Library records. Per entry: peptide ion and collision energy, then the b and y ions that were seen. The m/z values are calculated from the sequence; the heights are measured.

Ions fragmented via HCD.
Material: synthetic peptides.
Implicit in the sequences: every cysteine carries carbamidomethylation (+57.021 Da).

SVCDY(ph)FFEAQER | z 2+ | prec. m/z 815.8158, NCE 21
175.119 30 y1
187.108 30 b2
304.162 40 y2
347.138 70 b3
432.220 70 y3
462.165 20 b4
503.257 140 y4
632.300 110 y5
705.195 50 b5
722.766 999 y10^2
779.368 120 y6
852.263 40 b6
926.437 100 y7
999.332 50 b7
1128.374 50 b8
1169.466 50 y8
1199.411 40 b9
1284.493 110 y9
1327.470 10 b10
1444.524 40 y10

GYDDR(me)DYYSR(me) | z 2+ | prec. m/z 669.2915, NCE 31
189.135 200 y1
221.092 20 b2
276.167 20 y2
439.230 40 y3
444.222 490 y6^2
501.736 999 y7^2
559.249 70 y8^2
602.293 230 y4
717.320 160 y5
736.290 170 b6
899.353 50 b7
1062.416 80 b8
1149.448 100 b9

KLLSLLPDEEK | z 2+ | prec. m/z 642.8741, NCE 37
147.113 90 y1
242.186 80 b2
276.155 110 y2
355.270 70 b3
405.198 110 y3
442.302 30 b4
520.225 60 y4
555.386 50 b5
617.278 999 y5
668.471 60 b6
730.362 170 y6
843.446 50 y7
880.550 10 b8
930.478 140 y8
1043.562 130 y9
1156.646 40 y10